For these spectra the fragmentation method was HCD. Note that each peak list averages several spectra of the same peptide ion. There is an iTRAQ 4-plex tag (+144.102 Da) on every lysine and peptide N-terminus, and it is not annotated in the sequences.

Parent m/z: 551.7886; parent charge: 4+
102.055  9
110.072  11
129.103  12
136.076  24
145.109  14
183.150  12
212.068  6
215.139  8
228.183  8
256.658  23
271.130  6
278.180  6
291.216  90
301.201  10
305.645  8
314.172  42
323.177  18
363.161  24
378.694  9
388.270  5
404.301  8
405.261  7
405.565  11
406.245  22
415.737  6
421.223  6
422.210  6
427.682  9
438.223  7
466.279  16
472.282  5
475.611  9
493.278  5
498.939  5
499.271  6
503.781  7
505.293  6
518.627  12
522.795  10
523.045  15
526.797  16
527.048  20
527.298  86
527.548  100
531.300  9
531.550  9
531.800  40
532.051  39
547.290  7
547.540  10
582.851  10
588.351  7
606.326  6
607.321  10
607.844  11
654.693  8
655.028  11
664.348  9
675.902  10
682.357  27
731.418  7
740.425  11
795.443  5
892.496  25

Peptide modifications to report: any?
Yes, it has phosphorylation on T3.

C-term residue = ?
It is lysine (K).

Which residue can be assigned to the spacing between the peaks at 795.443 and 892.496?
The residue matching the gap of 97.053 is proline (P), residue mass 97.053.

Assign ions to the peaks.
102.055 (immonium E); 145.109 (cleaved tag); 215.139 (b2(2+)); 256.658 (b3-98(2+)); 291.216 (y1); 305.645 (b3(2+)); 314.172 (b4-98(2+)); 363.161 (b4(2+)); 378.694 (b5-98(2+)); 406.245 (y2); 422.210 (b6-98(2+)); 427.682 (b5(2+)); 438.223 (b8(3+)); 527.298 (precursor-98(4+)); 527.548 (precursor-98(4+)+i); 547.290 (precursor-18(4+)); 547.540 (precursor-17(4+)); 582.851 (y7(2+)); 588.351 (int. ESVK); 607.844 (b8-98(2+)); 664.348 (y4-18); 675.902 (y9(2+)); 682.357 (y4); 731.418 (y10-18(2+)); 740.425 (y10(2+)); 795.443 (y5); 892.496 (y6)

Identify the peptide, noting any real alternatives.
1. QRT(ph)DESVKPIEFDK 98%